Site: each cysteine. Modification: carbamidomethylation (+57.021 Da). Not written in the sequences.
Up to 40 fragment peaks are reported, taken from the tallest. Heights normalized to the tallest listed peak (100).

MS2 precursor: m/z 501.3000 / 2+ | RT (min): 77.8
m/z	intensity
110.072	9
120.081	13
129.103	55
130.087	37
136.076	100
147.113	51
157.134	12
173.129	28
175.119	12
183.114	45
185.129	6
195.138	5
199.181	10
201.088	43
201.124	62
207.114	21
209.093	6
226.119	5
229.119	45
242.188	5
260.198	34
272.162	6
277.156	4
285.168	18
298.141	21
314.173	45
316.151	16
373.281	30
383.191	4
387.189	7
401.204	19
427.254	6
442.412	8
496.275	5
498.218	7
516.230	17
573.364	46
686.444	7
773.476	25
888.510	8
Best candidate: LDSIAELLK (firm)
Elemental formula: C45H80N10O15; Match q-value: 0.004; Source protein: OmpA-like domain-containing protein (HMPREF9195_00102, A0AA87TFZ3)
Peak annotations: [(201.12, "a2+"), (129.10, "y1-H2O+"), (147.11, "y1+"), (573.36, "y5+"), (314.17, "internal IAE"), (229.12, "b2+"), (201.09, "internal AE"), (130.09, "y1-NH3+"), (260.20, "y2+"), (373.28, "y3+"), (773.48, "y7+"), (298.14, "b3-H2O+"), (401.20, "internal SIAE"), (316.15, "b3+"), (157.13, "internal IA-CO"), (888.51, "y8+"), (387.19, "internal DSIA"), (686.44, "y6+"), (185.13, "internal IA"), (272.16, "internal SIA"), (427.25, "internal IAEL"), (242.19, "y2-H2O+")]

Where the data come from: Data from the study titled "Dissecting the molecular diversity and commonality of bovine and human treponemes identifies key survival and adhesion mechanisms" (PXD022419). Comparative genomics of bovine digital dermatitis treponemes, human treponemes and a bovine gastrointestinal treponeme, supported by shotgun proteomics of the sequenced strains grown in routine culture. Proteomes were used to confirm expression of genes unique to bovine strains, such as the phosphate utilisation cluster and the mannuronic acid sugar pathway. Peptides were generated by digestion with trypsin. Note that the instrument was Q Exactive.